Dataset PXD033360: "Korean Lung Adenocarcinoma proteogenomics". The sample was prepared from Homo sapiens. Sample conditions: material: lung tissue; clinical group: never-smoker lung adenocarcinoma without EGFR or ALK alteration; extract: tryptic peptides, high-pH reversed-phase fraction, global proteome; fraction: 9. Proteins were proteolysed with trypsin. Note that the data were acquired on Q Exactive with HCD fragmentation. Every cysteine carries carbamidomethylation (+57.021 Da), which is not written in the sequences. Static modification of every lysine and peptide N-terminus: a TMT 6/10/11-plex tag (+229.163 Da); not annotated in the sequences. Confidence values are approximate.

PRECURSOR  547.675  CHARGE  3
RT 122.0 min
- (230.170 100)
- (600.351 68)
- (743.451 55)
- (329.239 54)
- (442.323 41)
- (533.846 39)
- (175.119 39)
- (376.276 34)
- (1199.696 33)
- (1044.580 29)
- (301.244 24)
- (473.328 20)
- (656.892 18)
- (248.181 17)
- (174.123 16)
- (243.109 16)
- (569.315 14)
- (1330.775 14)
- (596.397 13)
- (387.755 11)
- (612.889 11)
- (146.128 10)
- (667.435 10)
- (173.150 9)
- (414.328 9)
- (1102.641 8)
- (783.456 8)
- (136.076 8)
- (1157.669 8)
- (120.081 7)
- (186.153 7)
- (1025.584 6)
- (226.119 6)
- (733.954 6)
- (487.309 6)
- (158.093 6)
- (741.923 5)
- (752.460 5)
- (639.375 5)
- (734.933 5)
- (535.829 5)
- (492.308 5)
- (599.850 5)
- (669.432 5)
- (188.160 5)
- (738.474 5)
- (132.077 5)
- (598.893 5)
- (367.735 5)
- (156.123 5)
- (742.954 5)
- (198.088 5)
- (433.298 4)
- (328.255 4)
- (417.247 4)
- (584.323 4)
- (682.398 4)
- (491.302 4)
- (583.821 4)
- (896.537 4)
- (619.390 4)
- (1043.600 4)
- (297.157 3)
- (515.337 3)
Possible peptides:
1) VIPGAAEKIER (confidence 99%)
Matched intensity: 54% | Cleavages seen: 10 of 10 | Source protein: Septin-2 (SEPTIN2, Q15019) | Position in protein: 67-77 | Taxon: Homo sapiens | Measured neutral mass: 1640.003 Da | Residues whose order the peaks leave open: none
Fragment annotation:
158.093 → y(1)-NH3
175.119 → y(1)
226.119 → internal PGA
230.170 → whole tag
297.157 → internal PGAA
301.244 → a(1)
329.239 → b(1)
387.755 → y(4) 2+
414.328 → a(2)
417.247 → y(3)
442.323 → b(2)
487.309 → internal EK
596.397 → b(4)
600.351 → y(9) 2+
612.889 → b(8) 2+
656.892 → y(10) 2+
667.435 → b(5)
669.432 → b(9) 2+
733.954 → b(10) 2+
738.474 → b(6)
783.456 → internal PGAAEK
1102.641 → y(8)
1199.696 → y(9)